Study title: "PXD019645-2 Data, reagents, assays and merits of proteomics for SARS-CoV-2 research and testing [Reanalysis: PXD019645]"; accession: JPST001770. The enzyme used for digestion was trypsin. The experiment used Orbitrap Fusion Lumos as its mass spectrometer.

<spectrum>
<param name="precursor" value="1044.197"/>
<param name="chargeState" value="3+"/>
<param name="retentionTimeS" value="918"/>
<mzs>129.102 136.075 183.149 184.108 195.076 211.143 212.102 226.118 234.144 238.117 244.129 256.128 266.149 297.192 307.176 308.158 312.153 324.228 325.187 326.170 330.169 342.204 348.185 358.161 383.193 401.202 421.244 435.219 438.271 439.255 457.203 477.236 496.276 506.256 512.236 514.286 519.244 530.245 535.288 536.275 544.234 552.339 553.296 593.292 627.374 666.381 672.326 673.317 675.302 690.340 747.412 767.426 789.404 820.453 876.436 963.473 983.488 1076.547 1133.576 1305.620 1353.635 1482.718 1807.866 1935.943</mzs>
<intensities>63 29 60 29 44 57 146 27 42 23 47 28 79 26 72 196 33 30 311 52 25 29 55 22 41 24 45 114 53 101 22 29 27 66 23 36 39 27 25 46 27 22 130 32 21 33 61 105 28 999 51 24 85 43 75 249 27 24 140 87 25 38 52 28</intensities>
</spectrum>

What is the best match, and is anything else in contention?
NPLLDLTALEDKPLDEGYGISSVPSASNSK [0.99]

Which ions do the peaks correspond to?
234.144 y2 +SK, 348.185 y3 +N, 435.219 y4 +S, 506.256 y5 +A, 593.292 y6 +S, 690.340 y7 +P, 789.404 y8 +V, 876.436 y9 +S, 963.473 y10 +S, 1076.547 y11 +I, 1133.576 y12 +G, 1482.718 y15 +EGY, 1807.866 y18 +PLD, 1935.943 y19 +K, 212.102 b2 +NP, 325.187 b3 +L, 438.271 b4 +L, 553.296 b5 +D, 666.381 b6 +L, 767.426 b7 +T, 129.102 y1-H2O, 672.326 y7-H2O, 673.317 y7-NH3, 195.076 b2-NH3, 307.176 b3-H2O, 308.158 b3-NH3, 421.244 b4-NH3, 535.288 b5-H2O, 536.275 b5-NH3, 820.453 b8-H2O, 184.108 a2, 297.192 a3, 183.149 PL-CO internal, 211.143 PL internal, 238.117 PSA-H2O internal, 244.129 DK internal, 256.128 PSA internal, 324.228 PLL internal, 326.170 PLD internal, 342.204 LLD internal, 358.161 LED internal, 401.202 DLTA internal, 439.255 PLLD internal, 457.203 PSASN internal, 512.236 PLDEG internal, 544.234 PSASNS internal, 552.339 PLLDL internal, 136.075 immonium Y

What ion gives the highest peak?
At m/z 690.340 the ion is y7, which denotes the last 7 residues (PSASNSK), charge 1+.

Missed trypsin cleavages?
None were missed.

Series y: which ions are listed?
y2, y3, y4, y5, y6, y7, y8, y9, y10, y11, y12, y15, y18 and y19.

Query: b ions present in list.
b2, b3, b4, b5, b6 and b7.